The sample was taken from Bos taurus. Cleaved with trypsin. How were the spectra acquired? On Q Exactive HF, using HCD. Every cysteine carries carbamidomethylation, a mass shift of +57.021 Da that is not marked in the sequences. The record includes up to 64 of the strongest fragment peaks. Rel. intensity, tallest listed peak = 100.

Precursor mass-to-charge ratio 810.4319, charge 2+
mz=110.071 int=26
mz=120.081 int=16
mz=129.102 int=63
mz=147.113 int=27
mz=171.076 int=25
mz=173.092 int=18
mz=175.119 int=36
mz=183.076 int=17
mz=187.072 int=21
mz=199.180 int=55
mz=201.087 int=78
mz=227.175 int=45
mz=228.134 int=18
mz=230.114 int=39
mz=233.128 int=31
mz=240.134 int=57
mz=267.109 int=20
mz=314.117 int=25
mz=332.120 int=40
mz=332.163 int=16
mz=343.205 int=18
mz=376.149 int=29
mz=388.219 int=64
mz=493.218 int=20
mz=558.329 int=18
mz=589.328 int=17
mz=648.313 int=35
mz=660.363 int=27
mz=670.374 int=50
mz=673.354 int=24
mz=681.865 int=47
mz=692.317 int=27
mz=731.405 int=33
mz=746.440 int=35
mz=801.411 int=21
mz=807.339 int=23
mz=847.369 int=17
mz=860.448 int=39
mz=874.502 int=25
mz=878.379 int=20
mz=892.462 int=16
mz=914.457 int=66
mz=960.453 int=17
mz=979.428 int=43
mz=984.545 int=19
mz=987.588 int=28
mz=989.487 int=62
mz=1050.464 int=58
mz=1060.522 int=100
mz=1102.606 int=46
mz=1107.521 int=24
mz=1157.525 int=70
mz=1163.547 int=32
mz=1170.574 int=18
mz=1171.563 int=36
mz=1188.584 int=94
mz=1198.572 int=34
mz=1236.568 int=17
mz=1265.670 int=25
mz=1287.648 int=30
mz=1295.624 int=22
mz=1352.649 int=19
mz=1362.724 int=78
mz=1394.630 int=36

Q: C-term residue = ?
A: K = lysine.

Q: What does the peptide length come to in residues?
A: 14 residues long.

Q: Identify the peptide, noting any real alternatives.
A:
* EKPYDLQSLQSALK (very strong)

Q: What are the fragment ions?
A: 1362.724 [y12], 129.102 [y1-H2O], 240.134 [b2-H2O], 681.865 [y12++], 1102.606 [y10], 746.440 [y7], 987.588 [y9], 147.113 [y1], 874.502 [y8], 1265.670 [y11], 673.354 [y12-NH3++]
Probable co-eluting peptide: EAMVQAEEAAAEITR/2 at m/z 809.89, with 175.119 [y1], 201.087 [b2], 589.328 [y5], 660.363 [y6], 731.405 [y7], 860.448 [y8], 989.487 [y9], 1060.522 [y10], 1188.584 [y11], 1287.648 [y12]